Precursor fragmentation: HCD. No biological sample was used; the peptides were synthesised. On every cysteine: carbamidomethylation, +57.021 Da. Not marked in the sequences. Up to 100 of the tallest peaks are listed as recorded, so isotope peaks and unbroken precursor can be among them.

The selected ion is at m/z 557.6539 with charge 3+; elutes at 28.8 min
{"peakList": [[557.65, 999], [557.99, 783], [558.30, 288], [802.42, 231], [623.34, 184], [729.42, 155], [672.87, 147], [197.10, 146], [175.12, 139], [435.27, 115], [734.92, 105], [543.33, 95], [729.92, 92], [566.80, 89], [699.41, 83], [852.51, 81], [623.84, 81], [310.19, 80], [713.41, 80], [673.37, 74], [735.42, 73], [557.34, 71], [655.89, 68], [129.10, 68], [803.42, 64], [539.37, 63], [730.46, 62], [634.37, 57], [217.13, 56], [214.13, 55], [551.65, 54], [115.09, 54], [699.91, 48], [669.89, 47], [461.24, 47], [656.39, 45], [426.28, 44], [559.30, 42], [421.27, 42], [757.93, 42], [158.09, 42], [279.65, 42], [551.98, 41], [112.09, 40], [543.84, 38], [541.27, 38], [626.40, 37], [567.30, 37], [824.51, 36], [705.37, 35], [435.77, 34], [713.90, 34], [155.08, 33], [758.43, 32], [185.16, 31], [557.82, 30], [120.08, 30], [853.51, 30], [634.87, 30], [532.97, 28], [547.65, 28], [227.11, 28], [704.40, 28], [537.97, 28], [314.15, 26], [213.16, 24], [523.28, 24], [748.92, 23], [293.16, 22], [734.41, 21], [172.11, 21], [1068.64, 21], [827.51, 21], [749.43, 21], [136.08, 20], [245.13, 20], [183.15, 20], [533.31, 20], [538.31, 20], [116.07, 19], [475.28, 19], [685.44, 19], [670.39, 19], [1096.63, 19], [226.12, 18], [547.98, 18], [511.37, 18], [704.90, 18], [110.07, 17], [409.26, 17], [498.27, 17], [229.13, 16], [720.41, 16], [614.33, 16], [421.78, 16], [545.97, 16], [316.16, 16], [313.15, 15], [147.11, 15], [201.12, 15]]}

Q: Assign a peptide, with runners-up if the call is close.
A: GRLVLSSRPFPGASAR (confidence 99%)

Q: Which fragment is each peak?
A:
y(1): 175.12
y(5): 461.24
y(6)²⁺: 279.65
y(7): 705.37
y(8): 802.42
y(10)²⁺: 523.28
y(11)²⁺: 566.80
y(12)²⁺: 623.34
y(13)²⁺: 672.87
y(14)²⁺: 729.42
b(2): 214.13
b(4): 426.28
b(5): 539.37
b(6): 626.40
b(8)²⁺: 435.27
b(12)²⁺: 634.37
b(13)²⁺: 669.89
b(14)²⁺: 713.41
b(15)²⁺: 748.92
y(1)-NH3: 158.09
y(2)-NH3: 229.13
y(3)-NH3: 316.16
y(6)-NH3: 541.27
y(12)-H2O²⁺: 614.33
y(14)-H2O²⁺: 720.41
b(2)-NH3: 197.10
b(3)-NH3: 310.19
b(4)-NH3: 409.26
b(8)-NH3: 852.51
b(9)-NH3²⁺: 475.28
b(10)-NH3: 1096.63
b(14)-H2O²⁺: 704.40
a(5): 511.37
precursor-H2O³⁺: 551.65
precursor³⁺: 557.65
internal-PG: 155.08
internal-LV-CO: 185.16
internal-LS: 201.12
internal-LV: 213.16
internal-PF-CO: 217.13
internal-PGA: 226.12
internal-PF: 245.13
internal-PGAS: 313.15
R-NH3 immonium: 112.09
F immonium: 120.08
b(8)²⁺ 13C: 435.77
precursor-H2O³⁺ 13C: 551.98
precursor³⁺ 13C: 557.99
y(11)²⁺ 13C: 567.30
y(12)²⁺ 13C: 623.84
b(12)²⁺ 13C: 634.87
b(13)²⁺ 13C: 670.39
y(13)²⁺ 13C: 673.37
b(14)-H2O²⁺ 13C: 704.90
b(14)²⁺ 13C: 713.90
y(14)²⁺ 13C: 729.92
b(15)²⁺ 13C: 749.43
y(8) 13C: 803.42
b(8)-NH3 13C: 853.51

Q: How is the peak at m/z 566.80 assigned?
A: What appears at m/z 566.80 is y(11)²⁺, namely the last 11 residues (SSRPFPGASAR), charge 2+.

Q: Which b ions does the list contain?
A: b2, b4, b5, b6, b8, b12, b13, b14 and b15.

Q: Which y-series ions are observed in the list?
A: y1, y5, y6, y7, y8, y10, y11, y12, y13 and y14.

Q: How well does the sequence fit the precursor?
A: Computed m/z 557.6532, giving +1.3 ppm error.